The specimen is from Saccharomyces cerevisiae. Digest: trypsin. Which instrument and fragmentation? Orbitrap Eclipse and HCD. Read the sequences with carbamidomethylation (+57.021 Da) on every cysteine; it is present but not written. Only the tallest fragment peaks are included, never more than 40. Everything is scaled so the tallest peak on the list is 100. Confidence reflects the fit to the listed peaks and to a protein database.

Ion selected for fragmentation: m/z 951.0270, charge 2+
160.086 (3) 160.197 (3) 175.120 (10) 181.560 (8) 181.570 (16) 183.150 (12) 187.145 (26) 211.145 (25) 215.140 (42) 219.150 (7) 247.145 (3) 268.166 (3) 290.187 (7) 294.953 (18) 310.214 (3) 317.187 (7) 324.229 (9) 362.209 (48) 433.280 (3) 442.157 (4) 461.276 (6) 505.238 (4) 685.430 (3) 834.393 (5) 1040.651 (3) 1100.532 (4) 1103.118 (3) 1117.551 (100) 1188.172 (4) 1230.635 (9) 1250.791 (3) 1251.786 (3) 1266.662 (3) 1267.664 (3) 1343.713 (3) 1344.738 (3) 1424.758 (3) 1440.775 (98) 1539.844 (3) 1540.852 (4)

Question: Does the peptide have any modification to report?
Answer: No reportable modification.

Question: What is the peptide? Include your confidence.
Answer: TLFVPLIPSVTVENTDR (confident)

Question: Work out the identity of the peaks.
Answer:
175.120	y(1)
183.150	int PL-CO
187.145	a(2)
211.145	int PL
215.140	b(2)
219.150	int FV-CO
247.145	int FV
310.214	int VPL
324.229	int PLI
362.209	b(3)
433.280	a(4)
461.276	b(4)
505.238	y(4)
834.393	y(7)
1100.532	y(10)-NH3
1117.551	y(10)
1230.635	y(11)
1343.713	y(12)
1440.775	y(13)
1539.844	y(14)
1540.852	y(14) 13C